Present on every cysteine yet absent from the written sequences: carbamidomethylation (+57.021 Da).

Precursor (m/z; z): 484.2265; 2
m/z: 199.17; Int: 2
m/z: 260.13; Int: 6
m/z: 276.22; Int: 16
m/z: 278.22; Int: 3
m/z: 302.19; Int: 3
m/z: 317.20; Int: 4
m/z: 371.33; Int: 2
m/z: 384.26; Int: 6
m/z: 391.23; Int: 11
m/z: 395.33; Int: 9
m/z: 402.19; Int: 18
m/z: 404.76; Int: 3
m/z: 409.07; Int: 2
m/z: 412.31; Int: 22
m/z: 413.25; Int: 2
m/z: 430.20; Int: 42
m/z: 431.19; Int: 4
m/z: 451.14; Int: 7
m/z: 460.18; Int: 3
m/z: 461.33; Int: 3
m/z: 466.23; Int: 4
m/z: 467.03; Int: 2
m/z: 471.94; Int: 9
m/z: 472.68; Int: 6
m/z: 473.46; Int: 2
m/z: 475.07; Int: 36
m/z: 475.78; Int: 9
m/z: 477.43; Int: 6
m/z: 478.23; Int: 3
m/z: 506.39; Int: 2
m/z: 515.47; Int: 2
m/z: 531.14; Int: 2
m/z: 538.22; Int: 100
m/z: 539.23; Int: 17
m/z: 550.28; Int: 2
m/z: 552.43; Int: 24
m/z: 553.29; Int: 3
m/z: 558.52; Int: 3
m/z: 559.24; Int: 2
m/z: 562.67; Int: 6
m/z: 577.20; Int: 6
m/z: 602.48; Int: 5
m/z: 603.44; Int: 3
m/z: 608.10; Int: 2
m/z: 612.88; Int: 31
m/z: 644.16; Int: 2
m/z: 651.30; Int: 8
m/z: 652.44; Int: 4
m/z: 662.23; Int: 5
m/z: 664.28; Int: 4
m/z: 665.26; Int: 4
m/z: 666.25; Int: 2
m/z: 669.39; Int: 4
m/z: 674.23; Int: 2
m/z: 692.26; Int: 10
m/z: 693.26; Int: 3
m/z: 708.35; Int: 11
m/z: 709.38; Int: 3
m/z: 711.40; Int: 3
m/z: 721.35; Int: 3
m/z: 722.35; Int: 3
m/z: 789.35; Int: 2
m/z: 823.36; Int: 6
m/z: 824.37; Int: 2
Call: SGDGIFDTR (near certain)
Molecular formula: C40H62N12O16 | Monoisotopic mass: 966.4407 Da | Precursor error: -2.3 ppm | Cleavages seen: 6 of 8 | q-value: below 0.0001 | Neutral mass: 966.438 Da | Residues whose order the peaks leave open: S1-G2, T8-R9
Annotation:
276.22 → y2 +TR
391.23 → y3 +D
538.22 → y4 +F
651.30 → y5 +I
708.35 → y6 +G
823.36 → y7 +D
260.13 → b3 +SGD
430.20 → b5 +GI
577.20 → b6 +F
692.26 → b7 +D
559.24 → b6-H2O
674.23 → b7-H2O
402.19 → a5
664.28 → a7
412.31 → y7(2+) or b5-H2O
475.07 → precursor-H2O(2+)
431.19 → b5+i
539.23 → y4+i
652.44 → y5+i
693.26 → b7+i
709.38 → y6+i
824.37 → y7+i

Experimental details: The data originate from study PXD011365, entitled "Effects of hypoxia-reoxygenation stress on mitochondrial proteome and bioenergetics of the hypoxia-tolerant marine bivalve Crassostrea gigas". The sample material stems from Magallana gigas. The sample: material: gill mitochondria; extract: phosphoprotein-enriched mitochondrial proteins. The peptides result from digestion with trypsin. Fragment masses are of low resolution, good to about 0.5 m/z.